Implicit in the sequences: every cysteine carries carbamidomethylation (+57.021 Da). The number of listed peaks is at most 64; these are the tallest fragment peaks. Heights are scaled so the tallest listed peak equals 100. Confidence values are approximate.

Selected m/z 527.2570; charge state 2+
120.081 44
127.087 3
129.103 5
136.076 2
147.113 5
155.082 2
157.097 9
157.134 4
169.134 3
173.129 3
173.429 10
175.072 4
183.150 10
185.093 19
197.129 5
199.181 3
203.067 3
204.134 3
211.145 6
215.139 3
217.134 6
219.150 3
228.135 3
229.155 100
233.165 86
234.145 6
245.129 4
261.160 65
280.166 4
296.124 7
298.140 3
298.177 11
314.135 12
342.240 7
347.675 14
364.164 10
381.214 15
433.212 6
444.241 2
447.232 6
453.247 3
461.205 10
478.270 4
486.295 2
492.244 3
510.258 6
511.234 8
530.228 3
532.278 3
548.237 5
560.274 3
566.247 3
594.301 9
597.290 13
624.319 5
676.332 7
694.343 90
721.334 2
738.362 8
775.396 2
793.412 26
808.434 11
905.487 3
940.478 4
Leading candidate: DSLNLFCGK
Conf.: 0.90
Other contenders: n/a
Bond coverage: 7 of 8; Precursor neutral mass: 1052.499 Da
What each peak is: 120.081 imm(F); 129.103 y1-18; 147.113 y1; 175.072 a2; 203.067 b2; 204.134 y2; 298.140 b3-18; 364.164 y3; 511.234 y4; 624.319 y5; 721.334 y6-17; 738.362 y6

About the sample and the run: Species of origin: Arabidopsis thaliana. Recorded for this sample: strain: T87 cell line; material: cultured cells; genotype: stably expressing 3xFLAG-10xHis-NRPE1 and GFP; extract: anti-FLAG affinity purified Pol V complex; medium: JPL3 medium. Digestion of the proteins employed trypsin. Instrument and fragmentation method: Q Exactive, HCD.